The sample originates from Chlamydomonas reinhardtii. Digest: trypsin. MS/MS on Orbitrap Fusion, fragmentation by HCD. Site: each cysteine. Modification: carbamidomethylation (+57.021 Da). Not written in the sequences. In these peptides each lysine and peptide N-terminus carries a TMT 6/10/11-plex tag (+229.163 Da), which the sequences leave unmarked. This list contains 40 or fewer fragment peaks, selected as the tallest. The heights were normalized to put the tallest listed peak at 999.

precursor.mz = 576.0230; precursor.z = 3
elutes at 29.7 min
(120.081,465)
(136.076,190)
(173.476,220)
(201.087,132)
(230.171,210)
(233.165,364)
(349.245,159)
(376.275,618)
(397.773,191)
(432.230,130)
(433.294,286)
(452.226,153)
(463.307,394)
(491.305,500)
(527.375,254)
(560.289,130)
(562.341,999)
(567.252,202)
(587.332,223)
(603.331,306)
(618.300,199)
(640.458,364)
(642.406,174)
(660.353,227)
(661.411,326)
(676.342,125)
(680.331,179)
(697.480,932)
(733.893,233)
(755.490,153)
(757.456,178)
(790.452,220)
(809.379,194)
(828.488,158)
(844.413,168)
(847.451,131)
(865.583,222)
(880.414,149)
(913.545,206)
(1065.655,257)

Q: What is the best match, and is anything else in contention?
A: {"AILIGPAAEVADK": "99%"}

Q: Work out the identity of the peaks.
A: int. AE (201.087), tag ion (230.171), y1 (376.275), y2 (491.305), b3 (527.375), y3 (562.341), b4 (640.458), y4 (661.411), b5 (697.480), y5 (790.452), b7 (865.583), b9 (1065.655)

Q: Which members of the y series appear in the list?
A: y1, y2, y3, y4 and y5.

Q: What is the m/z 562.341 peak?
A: The peak at m/z 562.341 is y3: the last 3 residues (ADK), charge 1+.

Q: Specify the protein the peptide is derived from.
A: GST N-terminal domain-containing protein (CHLRE_10g456750v5, A8I0K9), residues 110 to 122.

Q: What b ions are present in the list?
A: b3, b4, b5, b7 and b9.